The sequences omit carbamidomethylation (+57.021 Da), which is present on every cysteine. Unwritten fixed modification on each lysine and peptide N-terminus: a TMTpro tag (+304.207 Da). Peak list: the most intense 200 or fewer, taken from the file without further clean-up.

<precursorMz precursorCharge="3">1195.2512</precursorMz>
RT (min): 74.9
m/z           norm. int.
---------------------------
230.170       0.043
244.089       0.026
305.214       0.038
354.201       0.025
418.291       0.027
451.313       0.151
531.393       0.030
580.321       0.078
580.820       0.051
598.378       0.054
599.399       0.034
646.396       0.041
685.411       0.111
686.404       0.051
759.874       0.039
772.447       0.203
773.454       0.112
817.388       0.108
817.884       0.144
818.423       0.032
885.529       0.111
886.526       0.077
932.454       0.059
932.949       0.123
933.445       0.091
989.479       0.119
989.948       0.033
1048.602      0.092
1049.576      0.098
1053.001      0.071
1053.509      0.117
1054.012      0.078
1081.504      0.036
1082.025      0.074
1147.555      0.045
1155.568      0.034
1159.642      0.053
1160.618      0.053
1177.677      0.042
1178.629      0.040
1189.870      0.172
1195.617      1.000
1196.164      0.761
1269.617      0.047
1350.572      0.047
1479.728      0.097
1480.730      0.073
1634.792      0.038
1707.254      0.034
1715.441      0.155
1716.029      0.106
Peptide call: LLDRNQDETEDTELQGMNEYLSSFK
Assignment confidence: good, 90%
Share of listed intensity explained: 42%
Cleavages seen: 14 of 24
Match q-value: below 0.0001
Measured neutral mass: 3582.732 Da
Stretches of unproven order: L2-D3, R4-D7, E8-E10, T12-E13, L14-Q15, M17-E19
Annotated peaks:
772.447,y4
451.313,y1
817.884,b11^2+ M+1
932.949,b13^2+ M+1
1053.509,b15^2+ M+1
773.454,y4 M+1
885.529,y5
685.411,y3
817.388,b11^2+
1479.728,y10
1048.602,y6
933.445,b13^2+ M+2
580.321,b7^2+
1054.012,b15^2+ M+2
886.526,y5 M+1
1480.730,y10 M+1
1053.001,b15^2+
932.454,b13^2+
598.378,y2
1160.618,y7-17
1159.642,b7
580.820,b7^2+ M+1
646.396,b3
759.874,b10^2+
1081.504,b16^2+
418.291,b1
244.089,int(QD)

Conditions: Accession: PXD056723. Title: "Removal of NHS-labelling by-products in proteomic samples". Species in the dataset: Homo sapiens and Bos taurus. The sample: strain: Expi293; material: cell line tryptic peptides; treatment: Tris quench. Protease: trypsin. MS2 spectra: HCD, acquired on Orbitrap Ascend.